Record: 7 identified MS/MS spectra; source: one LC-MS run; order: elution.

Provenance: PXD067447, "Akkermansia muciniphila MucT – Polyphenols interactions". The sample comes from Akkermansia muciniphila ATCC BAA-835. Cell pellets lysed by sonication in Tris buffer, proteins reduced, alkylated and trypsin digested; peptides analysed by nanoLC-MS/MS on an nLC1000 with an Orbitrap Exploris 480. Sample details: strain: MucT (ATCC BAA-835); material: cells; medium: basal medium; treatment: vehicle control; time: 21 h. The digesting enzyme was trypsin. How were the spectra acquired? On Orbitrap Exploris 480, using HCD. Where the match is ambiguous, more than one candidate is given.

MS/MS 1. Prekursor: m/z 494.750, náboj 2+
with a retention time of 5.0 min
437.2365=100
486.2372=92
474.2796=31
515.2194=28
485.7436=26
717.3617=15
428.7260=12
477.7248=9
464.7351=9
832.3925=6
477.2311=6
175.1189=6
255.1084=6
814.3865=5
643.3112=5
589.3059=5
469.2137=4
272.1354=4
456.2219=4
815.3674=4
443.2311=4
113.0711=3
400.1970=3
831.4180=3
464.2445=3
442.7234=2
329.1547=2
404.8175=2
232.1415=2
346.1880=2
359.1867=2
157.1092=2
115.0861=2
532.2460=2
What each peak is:
- y1+ +R, 175.1189
- y2+ +G, 232.1415
- y3+ +N, 346.1880
- y4+ +K, 474.2796
- y5+ +D, 589.3059
- y6+ +Q, 717.3617
- y6++, 359.1867
- y7++ +R, 437.2365
- b2+ +DR, 272.1354
- b3+ +Q, 400.1970
- b4+ +D, 515.2194
- b5+ +K, 643.3112
- b7+ +NG, 814.3865
- y1-H2O+, 157.1092
- y3-NH3+, 329.1547
- y7-NH3++, 428.7260
- b2-NH3+, 255.1084
- precursor-H2O++, 485.7436
- precursor-NH3++, 486.2372
Candidate: DRQDKNGR
Certainty: 99%
Close rivals: none close
Explained intensity: 84%
Cleavages seen: 7 of 7
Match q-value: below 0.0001
Precursor neutral mass: 987.485 Da
Order not fixed by the main ion series: none

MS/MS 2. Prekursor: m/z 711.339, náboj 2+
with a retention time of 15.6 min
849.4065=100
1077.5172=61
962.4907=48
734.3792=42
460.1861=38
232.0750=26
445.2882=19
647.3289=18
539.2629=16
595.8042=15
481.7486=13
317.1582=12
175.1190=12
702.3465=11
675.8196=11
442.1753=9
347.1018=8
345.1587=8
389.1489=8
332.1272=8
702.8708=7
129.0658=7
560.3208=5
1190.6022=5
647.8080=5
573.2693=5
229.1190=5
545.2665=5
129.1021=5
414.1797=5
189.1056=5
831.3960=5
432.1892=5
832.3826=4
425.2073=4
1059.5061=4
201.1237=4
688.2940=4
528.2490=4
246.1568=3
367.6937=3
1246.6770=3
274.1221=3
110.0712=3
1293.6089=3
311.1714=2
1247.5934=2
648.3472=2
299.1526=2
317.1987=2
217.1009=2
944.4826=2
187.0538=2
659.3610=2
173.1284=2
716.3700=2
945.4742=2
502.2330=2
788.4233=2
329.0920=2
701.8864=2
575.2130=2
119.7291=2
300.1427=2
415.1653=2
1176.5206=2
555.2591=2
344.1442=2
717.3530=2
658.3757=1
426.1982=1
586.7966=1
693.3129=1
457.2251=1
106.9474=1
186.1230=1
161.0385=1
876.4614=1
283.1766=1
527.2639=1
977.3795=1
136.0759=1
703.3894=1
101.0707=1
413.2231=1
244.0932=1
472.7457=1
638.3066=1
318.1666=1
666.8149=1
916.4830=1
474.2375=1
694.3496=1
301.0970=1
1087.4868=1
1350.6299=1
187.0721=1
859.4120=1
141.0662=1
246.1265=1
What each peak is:
- y1+ +R, 175.1190
- y2+ +A, 246.1568
- y4+ +KA, 445.2882
- y5+ +D, 560.3208
- y7+ +SS, 734.3792
- y7++, 367.6937
- y8+ +D, 849.4065
- y8++, 425.2073
- y9+ +I, 962.4907
- y9++, 481.7486
- y10+ +D, 1077.5172
- y10++, 539.2629
- y11+ +L, 1190.6022
- y11++, 595.8042
- y12+ +C, 1293.6089
- y13+ +G, 1350.6299
- y13++, 675.8196
- b2+ +AG, 129.0658
- b3+ +C, 232.0750
- b4+ +L, 345.1587
- b5+ +D, 460.1861
- b6+ +I, 573.2693
- b7+ +D, 688.2940
- b10+ +SSD, 977.3795
- b12+ +KA, 1176.5206
- y7-H2O+, 716.3700
- y7-NH3+, 717.3530
- y8-H2O+, 831.3960
- y8-NH3+, 832.3826
- y9-H2O+, 944.4826
- y9-H2O++, 472.7457
- y10-H2O+, 1059.5061
- y11-H2O++, 586.7966
- y12-H2O++, 638.3066
- y13-H2O++, 666.8149
- b5-H2O+, 442.1753
- b6-H2O+, 555.2591
- a2+, 101.0707
- a5+, 432.1892
- GC internal, 161.0385
- CL-CO internal, 189.1056
- LD-CO internal, 201.1237
- CL internal, 217.1009
- LD internal, 229.1190
- GCL internal, 274.1221
- CLD internal, 332.1272
- DID internal, 344.1442
- GCLD internal, 389.1489
Candidate: AGCLDIDSSDKAAR
Certainty: 99%
Close rivals: none close
Explained intensity: 78%
Cleavages seen: 11 of 13
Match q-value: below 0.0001
Precursor neutral mass: 1420.663 Da
Order not fixed by the main ion series: K11-A12

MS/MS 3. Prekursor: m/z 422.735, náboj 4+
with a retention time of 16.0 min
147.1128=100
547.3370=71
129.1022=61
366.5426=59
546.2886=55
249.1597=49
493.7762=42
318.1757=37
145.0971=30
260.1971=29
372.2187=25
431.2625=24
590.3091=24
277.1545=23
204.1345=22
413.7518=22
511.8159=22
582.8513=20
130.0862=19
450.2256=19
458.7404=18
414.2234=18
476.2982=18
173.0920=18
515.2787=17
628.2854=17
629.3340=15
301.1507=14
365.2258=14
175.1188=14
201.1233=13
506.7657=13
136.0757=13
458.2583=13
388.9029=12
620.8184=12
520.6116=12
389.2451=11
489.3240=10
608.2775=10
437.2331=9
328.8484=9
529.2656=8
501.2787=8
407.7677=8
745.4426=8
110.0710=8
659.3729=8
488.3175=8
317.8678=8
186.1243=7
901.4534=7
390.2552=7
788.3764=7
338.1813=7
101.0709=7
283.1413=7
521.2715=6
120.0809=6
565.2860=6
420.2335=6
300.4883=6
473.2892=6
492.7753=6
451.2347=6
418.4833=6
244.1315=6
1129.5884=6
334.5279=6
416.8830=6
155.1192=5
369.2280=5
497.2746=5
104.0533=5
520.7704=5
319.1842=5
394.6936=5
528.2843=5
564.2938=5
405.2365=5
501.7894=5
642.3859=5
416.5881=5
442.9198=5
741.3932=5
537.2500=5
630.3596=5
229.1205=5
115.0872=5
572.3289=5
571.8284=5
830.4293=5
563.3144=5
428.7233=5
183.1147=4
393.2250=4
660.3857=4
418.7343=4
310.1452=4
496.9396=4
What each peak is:
- y1+ +K, 147.1128
- y2+ +G, 204.1345
- y3+ +N, 318.1757
- y4+ +I, 431.2625
- y5+ +D, 546.2886
- y6+ +L, 659.3729
- y13+++, 496.9396
- y14+++ +A, 520.6116
- b8++, 458.7404
- b9++ +L, 515.2787
- b10++ +L, 571.8284
- b11++ +D, 629.3340
- y1-H2O+, 129.1022
- y1-NH3+, 130.0862
- y2-H2O+, 186.1243
- y3-NH3+, 301.1507
- y5-H2O+, 528.2843
- y5-NH3+, 529.2656
- b2-NH3+, 183.1147
- b3-H2O++, 120.0809
- b8-NH3++, 450.2256
- b9-NH3++, 506.7657
- b10-NH3++, 563.3144
- b11-NH3++, 620.8184
- precursor-NH3++++, 418.4833
- imm M, 104.0533
- precursor-NH3++++ iso1, 418.7343
- y13+++ iso1, 497.2746
- b10++ iso1, 572.3289
Candidate: KAGMERKDLLDINGK
Certainty: 99%
Close rivals: none close
Explained intensity: 37%
Cleavages seen: 9 of 14
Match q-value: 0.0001
Precursor neutral mass: 1686.911 Da
Order not fixed by the main ion series: G3-D8

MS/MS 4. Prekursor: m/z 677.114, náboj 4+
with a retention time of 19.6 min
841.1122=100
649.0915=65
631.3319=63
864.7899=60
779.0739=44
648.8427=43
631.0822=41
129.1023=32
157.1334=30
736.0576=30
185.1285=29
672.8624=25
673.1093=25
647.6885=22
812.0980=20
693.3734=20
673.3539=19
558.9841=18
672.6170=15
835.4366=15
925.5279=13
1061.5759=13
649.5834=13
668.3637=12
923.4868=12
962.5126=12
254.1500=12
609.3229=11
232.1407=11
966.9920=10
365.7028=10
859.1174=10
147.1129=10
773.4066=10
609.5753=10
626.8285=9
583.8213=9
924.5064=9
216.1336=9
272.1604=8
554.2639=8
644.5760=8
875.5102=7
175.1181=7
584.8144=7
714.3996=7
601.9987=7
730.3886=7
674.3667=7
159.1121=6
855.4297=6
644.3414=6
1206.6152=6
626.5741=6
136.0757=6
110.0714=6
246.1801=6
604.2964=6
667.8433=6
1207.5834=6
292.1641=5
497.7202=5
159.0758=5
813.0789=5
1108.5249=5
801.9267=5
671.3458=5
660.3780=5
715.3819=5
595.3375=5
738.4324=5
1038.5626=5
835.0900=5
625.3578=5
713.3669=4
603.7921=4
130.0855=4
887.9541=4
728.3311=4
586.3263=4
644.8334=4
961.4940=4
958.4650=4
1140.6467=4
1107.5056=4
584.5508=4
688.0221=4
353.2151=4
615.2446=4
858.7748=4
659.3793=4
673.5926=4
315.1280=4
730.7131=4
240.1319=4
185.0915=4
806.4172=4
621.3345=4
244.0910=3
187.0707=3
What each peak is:
- y1+ +R, 175.1181
- y2+ +G, 232.1407
- y6+, 730.3886
- y6++, 365.7028
- y10++, 586.3263
- y14+++, 558.9841
- y15+++ +E, 601.9987
- y16+++ +H, 647.6885
- y17+++ +H, 693.3734
- y18+++ +Q, 736.0576
- y19+++ +E, 779.0739
- y20+++ +V, 812.0980
- y20++++, 609.3229
- y21+++ +S, 841.1122
- y21++++, 631.0822
- y22+++ +A, 864.7899
- y22++++, 648.8427
- b2+ +IA, 185.1285
- b3+ +S, 272.1604
- y6-NH3+, 713.3669
- y16-NH3++, 962.5126
- b3-H2O+, 254.1500
- b4-H2O+, 353.2151
- a2+, 157.1334
- precursor-H2O++++, 672.6170
- precursor-NH3++++, 672.8624
- AS internal, 159.0758
- EG internal, 187.0707
- EN internal, 244.0910
- AEN internal, 315.1280
- imm H, 110.0714
- imm Y, 136.0757
- y20++++ iso1, 609.5753
- y21++++ iso1, 631.3319
- y22++++ iso1, 649.0915
- precursor-NH3++++ iso1, 673.1093
- precursor-NH3++++ iso2, 673.3539
Candidate: IASVEQHHEARYLKLAENVREGR
Certainty: 99%
Close rivals: none close
Explained intensity: 65%
Cleavages seen: 13 of 22
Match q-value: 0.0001
Precursor neutral mass: 2704.427 Da
Order not fixed by the main ion series: A10-L13, K14-E17, N18-E21

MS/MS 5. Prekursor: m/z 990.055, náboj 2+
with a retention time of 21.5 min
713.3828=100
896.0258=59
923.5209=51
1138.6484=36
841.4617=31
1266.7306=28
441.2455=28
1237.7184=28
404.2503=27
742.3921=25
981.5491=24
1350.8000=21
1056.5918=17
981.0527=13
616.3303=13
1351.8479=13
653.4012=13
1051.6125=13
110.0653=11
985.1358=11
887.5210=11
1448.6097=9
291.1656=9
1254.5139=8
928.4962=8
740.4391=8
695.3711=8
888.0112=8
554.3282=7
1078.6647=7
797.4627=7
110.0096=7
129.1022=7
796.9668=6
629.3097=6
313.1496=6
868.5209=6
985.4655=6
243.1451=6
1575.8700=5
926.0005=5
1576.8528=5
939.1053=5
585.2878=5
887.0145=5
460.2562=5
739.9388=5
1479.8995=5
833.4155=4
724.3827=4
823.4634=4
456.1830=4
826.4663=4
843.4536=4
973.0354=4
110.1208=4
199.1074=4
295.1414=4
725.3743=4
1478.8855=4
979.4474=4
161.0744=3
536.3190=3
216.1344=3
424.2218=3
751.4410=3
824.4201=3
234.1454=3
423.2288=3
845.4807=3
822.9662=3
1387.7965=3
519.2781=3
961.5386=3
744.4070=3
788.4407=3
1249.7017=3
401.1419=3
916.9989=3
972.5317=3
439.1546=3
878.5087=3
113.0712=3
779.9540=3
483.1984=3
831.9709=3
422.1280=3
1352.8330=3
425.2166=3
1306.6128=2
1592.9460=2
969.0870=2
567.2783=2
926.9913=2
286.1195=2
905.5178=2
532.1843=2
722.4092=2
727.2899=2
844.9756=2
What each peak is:
- y2+ +SK, 234.1454
- y3+ +G, 291.1656
- y4+ +L, 404.2503
- y5+ +D, 519.2781
- y6+ +P, 616.3303
- y7+ +P, 713.3828
- y8+ +L, 826.4663
- y9+ +P, 923.5209
- y10+ +K, 1051.6125
- y11+ +S, 1138.6484
- y12+ +V, 1237.7184
- y13+ +L, 1350.8000
- y14+ +K, 1478.8855
- y15+ +N, 1592.9460
- y15++, 796.9668
- y17++ +PT, 896.0258
- y18++ +M, 961.5386
- b3+ +GMP, 286.1195
- b6+ +TNK, 629.3097
- b7+ +L, 742.3921
- b8+ +V, 841.4617
- b9+ +S, 928.4962
- b10+ +K, 1056.5918
- b12+ +PL, 1266.7306
- b15+ +PPD, 1575.8700
- b15++, 788.4407
- b16++ +L, 844.9756
- b18++ +GS, 916.9989
- y1-H2O+, 129.1022
- y2-H2O+, 216.1344
- y7-H2O+, 695.3711
- y9-H2O+, 905.5178
- y17-H2O++, 887.0145
- y17-NH3++, 887.5210
- b5-H2O+, 483.1984
- b7-H2O+, 724.3827
- b7-NH3+, 725.3743
- b8-H2O+, 823.4634
- b12-NH3+, 1249.7017
- b14-NH3++, 722.4092
- a2+, 161.0744
- precursor-H2O++, 981.0527
- precursor-NH3++, 981.5491
- PT internal, 199.1074
- NK internal, 243.1451
- PTN-H2O internal, 295.1414
- PTN internal, 313.1496
- PTNK internal, 441.2455
- PTNKL internal, 554.3282
- PPDLGS internal, 567.2783
- PTNKLV internal, 653.4012
- y15++ iso1, 797.4627
- b16++ iso1, 845.4807
- y14+ iso1, 1479.8995
Candidate: GMPTNKLVSKPLPPDLGSK
Certainty: 99%
Close rivals: none close
Explained intensity: 77%
Cleavages seen: 18 of 18
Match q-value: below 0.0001
Precursor neutral mass: 1978.095 Da
Order not fixed by the main ion series: none

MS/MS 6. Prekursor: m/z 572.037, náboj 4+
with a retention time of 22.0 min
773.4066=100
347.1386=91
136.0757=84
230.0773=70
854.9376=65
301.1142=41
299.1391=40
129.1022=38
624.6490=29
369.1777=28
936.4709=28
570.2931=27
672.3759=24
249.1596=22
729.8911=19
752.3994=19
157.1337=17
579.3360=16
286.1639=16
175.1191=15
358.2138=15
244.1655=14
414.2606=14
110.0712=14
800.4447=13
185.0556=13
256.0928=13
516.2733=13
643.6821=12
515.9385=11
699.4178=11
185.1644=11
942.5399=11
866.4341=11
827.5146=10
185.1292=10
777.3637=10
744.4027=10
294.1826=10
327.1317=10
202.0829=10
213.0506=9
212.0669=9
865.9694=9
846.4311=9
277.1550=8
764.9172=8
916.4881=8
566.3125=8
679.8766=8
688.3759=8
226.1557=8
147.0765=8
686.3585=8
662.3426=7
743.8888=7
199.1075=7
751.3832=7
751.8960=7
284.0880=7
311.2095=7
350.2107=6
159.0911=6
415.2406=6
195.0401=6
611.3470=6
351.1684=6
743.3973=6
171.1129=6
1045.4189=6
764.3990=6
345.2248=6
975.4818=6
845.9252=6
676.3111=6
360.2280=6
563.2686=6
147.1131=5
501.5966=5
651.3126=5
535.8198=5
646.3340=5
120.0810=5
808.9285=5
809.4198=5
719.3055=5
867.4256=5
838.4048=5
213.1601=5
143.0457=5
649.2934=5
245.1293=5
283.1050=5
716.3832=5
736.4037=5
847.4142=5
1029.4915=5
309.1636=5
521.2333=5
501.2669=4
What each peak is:
- y1+ +R, 175.1191
- y3+ +AV, 345.2248
- y5++ +PE, 286.1639
- y6+ +K, 699.4178
- y6++, 350.2107
- y7+ +K, 827.5146
- y7++, 414.2606
- y8+ +D, 942.5399
- y9++ +K, 535.8198
- y10++ +S, 579.3360
- y11++ +W, 672.3759
- y12++ +D, 729.8911
- y13++ +S, 773.4066
- y13+++, 515.9385
- y14++ +Y, 854.9376
- y14+++, 570.2931
- y15++ +Y, 936.4709
- y15+++, 624.6490
- y16+++ +L, 662.3426
- b2+ +DN, 230.0773
- b3+ +A, 301.1142
- y5-H2O++, 277.1550
- y13-H2O++, 764.3990
- y14-H2O++, 845.9252
- y14-NH3++, 846.4311
- b2-H2O+, 212.0669
- b2-NH3+, 213.0506
- b3-H2O+, 283.1050
- b3-NH3+, 284.0880
- a2+, 202.0829
- AL-CO internal, 157.1337
- AV internal, 171.1129
- AL internal, 185.1292
- KP internal, 226.1557
- YY-CO internal, 299.1391
- YY internal, 327.1317
- imm Y, 136.0757
- imm W, 159.0911
- y13+++ iso1, 516.2733
Candidate: DNALYYSDWSKDKKPEAVR
Certainty: 99%
Close rivals: none close
Explained intensity: 57%
Cleavages seen: 15 of 18
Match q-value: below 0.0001
Precursor neutral mass: 2284.119 Da
Order not fixed by the main ion series: D1-N2, P15-E16, A17-V18

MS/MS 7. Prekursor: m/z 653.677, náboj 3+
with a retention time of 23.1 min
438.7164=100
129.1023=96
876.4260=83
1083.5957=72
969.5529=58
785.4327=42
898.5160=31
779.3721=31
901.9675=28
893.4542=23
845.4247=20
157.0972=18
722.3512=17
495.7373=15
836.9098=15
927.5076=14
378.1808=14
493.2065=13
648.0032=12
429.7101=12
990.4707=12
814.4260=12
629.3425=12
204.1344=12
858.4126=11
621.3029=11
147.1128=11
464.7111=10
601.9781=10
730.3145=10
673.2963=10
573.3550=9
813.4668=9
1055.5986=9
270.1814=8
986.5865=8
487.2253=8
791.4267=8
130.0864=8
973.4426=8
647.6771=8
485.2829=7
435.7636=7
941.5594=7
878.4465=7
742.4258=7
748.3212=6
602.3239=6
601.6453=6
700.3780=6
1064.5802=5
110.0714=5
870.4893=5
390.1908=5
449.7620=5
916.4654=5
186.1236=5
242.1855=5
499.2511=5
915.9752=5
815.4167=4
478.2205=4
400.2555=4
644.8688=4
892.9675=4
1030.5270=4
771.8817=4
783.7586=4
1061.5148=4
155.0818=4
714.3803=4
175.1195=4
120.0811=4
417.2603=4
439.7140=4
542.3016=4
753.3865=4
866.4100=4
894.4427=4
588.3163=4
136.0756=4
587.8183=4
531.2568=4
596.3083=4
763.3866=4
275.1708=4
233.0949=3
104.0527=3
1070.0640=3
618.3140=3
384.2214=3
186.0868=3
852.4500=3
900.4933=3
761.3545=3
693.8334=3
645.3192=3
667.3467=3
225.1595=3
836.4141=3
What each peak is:
- y1+ +K, 147.1128
- y2+ +G, 204.1344
- y3+ +A, 275.1708
- y4+ +C, 378.1808
- y5+ +D, 493.2065
- y6+ +K, 621.3029
- y7+ +T, 722.3512
- y8+ +G, 779.3721
- y8++, 390.1908
- y9+ +P, 876.4260
- y9++, 438.7164
- y10+ +N, 990.4707
- y10++, 495.7373
- y11+ +A, 1061.5148
- y11++, 531.2568
- y14++ +PDI, 693.8334
- y15++ +R, 771.8817
- y16++ +F, 845.4247
- y17++ +L, 901.9675
- y17+++, 601.6453
- b2+ +GV, 157.0972
- b3+ +L, 270.1814
- b5+ +FR, 573.3550
- b7+ +PD, 785.4327
- b8+ +I, 898.5160
- b8++, 449.7620
- b9+ +A, 969.5529
- b9++, 485.2829
- b10+ +N, 1083.5957
- b10++, 542.3016
- b15++, 791.4267
- b17++ +CA, 878.4465
- y1-NH3+, 130.0864
- y2-H2O+, 186.1236
- y8-H2O+, 761.3545
- y9-H2O+, 858.4126
- y9-H2O++, 429.7101
- y10-NH3+, 973.4426
- y10-NH3++, 487.2253
- y16-H2O++, 836.4141
- y16-NH3++, 836.9098
- y17-H2O++, 892.9675
- y17-NH3++, 893.4542
- a2+, 129.1023
- a3+, 242.1855
- a9+, 941.5594
- a10+, 1055.5986
- precursor-H2O+++, 647.6771
- precursor-NH3+++, 648.0032
- PG internal, 155.0818
- AN internal, 186.0868
- PGTK internal, 384.2214
- LFR internal, 417.2603
- PGTKD internal, 499.2511
- imm F, 120.0811
- y17+++ iso1, 601.9781
Candidate: GVLFRPDIANPGTKDCAGK
Certainty: 99%
Close rivals: none close
Explained intensity: 80%
Cleavages seen: 16 of 18
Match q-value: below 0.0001
Precursor neutral mass: 1958.009 Da
Order not fixed by the main ion series: G1-V2, P6-D7